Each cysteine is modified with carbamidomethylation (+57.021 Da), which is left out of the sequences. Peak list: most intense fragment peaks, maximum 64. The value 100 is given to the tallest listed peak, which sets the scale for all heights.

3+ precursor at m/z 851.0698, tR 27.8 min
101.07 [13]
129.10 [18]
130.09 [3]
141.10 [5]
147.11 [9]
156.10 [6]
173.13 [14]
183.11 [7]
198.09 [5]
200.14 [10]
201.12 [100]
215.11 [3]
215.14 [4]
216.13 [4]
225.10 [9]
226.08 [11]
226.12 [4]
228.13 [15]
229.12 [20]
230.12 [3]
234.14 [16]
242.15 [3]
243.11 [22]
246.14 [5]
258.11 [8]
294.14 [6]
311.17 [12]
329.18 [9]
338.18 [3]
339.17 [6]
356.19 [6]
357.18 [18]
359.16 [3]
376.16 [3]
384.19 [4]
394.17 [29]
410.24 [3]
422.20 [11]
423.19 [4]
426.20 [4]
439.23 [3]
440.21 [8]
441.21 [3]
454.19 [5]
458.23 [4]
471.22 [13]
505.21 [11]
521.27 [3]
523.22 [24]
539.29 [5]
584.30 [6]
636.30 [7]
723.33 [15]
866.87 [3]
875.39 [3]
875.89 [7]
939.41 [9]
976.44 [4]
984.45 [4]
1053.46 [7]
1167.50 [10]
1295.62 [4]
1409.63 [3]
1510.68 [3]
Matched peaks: a2 at 201.12, y3 at 394.17, y4 at 523.22, int QN at 243.11, b2 at 229.12, b3 at 357.18, y1-H2O at 129.10, y2 at 234.14, int NI at 228.13, y6 at 723.33, imm(Q) at 101.07, b4 at 471.22, y4-H2O at 505.21, int NI-CO at 200.14, y10 at 1167.50, a3 at 329.18, y8 at 939.41, y1 at 147.11, int QE at 258.11, y9 at 1053.46, y15-NH3(2+) at 875.89, y5 at 636.30, int IQN at 356.19, b3-H2O at 339.17, b4-NH3 at 454.19, y17(2+) at 984.45, y2-H2O at 216.13, int IT at 215.14, int TVQE at 458.23, y15-H2O(2+) at 875.39, int IQ at 242.15, y1-NH3 at 130.09, y12 at 1409.63, y3-H2O at 376.16, int QN-CO at 215.11, int QET at 359.16, int QE-CO at 230.12, y13 at 1510.68
Candidate: DIQNITVQETNKNNSESIECSK - 99%
Mods: only the fixed ones
Molecular formula: C102H171N31O43S
Calculated monoisotopic mass: 2550.1868 Da
Mass error: +0.3 ppm
Matched intensity: 75%
Bonds covered: 15 of 21
Measured neutral mass: 2550.188 Da
Residues whose order the peaks leave open: D1-I2, T6-E9, N11-K12, S15-E16

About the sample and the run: The sample: run type: standard. Fragmentation mode: HCD. These are synthetic peptides, not a digest.